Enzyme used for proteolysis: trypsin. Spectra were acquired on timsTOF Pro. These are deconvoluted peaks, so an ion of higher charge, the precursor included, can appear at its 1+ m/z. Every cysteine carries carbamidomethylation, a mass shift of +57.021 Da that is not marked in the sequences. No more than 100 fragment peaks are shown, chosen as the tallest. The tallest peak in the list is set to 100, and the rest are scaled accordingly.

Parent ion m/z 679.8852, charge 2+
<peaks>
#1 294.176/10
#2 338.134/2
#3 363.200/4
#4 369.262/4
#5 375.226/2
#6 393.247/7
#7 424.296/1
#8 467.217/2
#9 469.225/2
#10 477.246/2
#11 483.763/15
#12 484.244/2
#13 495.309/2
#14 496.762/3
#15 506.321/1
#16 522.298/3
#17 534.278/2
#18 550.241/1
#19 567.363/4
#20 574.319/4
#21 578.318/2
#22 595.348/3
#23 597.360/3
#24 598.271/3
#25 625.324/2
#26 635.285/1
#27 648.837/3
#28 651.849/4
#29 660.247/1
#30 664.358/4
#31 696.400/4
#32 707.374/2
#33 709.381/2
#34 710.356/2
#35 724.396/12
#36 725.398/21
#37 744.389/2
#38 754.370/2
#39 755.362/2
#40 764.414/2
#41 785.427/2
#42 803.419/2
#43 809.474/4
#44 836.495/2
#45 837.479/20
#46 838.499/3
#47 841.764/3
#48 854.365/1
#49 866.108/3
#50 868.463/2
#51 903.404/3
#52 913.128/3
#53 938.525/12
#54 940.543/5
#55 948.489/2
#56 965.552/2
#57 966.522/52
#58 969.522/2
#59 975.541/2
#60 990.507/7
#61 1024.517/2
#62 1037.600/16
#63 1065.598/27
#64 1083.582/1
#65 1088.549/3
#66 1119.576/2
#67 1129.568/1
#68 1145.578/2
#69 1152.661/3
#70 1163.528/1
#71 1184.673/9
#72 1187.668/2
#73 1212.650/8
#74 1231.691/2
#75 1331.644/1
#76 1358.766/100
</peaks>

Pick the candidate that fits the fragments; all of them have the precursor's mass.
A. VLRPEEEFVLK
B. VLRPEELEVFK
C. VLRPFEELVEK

Candidate B, VLRPEELEVFK.

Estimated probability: 99%
Interpreted peaks:
y2+	294.176
b3+	369.262
y3+	393.247
PEEL internal	469.225
b8++	483.763
y4+	522.298
b5-NH3+	578.318
b5+	595.348
PEELE internal	598.271
a6+	696.400
b6-NH3+	707.374
b6+	724.396
y6+	764.414
b7+	837.479
a8+	938.525
b8+	966.522
y8+	990.507
b9+	1065.598
y9-NH3+	1129.568
b10+	1212.650
prec+	1358.766